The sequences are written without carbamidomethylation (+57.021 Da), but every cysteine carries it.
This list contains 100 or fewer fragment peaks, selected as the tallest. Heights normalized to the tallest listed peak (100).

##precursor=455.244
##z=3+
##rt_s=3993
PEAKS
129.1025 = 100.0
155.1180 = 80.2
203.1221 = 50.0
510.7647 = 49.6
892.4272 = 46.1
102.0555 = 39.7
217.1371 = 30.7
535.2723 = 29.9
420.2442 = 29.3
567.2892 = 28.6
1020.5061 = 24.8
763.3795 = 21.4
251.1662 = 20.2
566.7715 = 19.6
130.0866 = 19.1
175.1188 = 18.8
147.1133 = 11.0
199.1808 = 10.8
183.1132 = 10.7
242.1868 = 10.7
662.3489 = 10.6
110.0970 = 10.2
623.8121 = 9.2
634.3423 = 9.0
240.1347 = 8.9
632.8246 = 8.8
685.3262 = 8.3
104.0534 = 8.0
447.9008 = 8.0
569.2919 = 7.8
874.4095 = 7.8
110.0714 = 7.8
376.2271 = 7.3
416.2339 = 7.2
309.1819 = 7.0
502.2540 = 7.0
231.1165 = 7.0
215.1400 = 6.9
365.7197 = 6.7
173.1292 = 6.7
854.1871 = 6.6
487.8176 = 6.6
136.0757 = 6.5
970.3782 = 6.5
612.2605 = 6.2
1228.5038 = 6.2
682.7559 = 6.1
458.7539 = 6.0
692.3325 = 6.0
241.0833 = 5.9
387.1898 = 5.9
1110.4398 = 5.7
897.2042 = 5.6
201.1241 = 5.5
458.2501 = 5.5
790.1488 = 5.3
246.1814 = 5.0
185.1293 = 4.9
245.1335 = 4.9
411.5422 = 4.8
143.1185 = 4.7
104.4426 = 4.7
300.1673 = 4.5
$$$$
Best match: VMIKEEVDSSVK - 99%
Mods: none; Formula: C58H102N14O21S; Calculated mass: 1362.7065 Da; Taxon: Homo sapiens
Ions assigned: 129.1025: y1-H2O, 203.1221: a2, 510.7647: y9 2+, 892.4272: y8, 102.0555: E immonium, 535.2723: y5, 420.2442: y4, 763.3795: y7, 130.0866: y1-NH3, 147.1133: y1, 634.3423: y6, 632.8246: y11 2+, 104.0534: M immonium, 874.4095: y8-H2O, 502.2540: y9-NH3 2+, 231.1165: b2, 387.1898: KEE internal, 246.1814: y2

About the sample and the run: The origin of the sample is Homo sapiens. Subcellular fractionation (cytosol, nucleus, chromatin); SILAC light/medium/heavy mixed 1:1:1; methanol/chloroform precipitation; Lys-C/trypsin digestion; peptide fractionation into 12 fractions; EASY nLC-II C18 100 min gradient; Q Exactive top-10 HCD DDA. Proteolysis: trypsin. The method of fragmentation was HCD.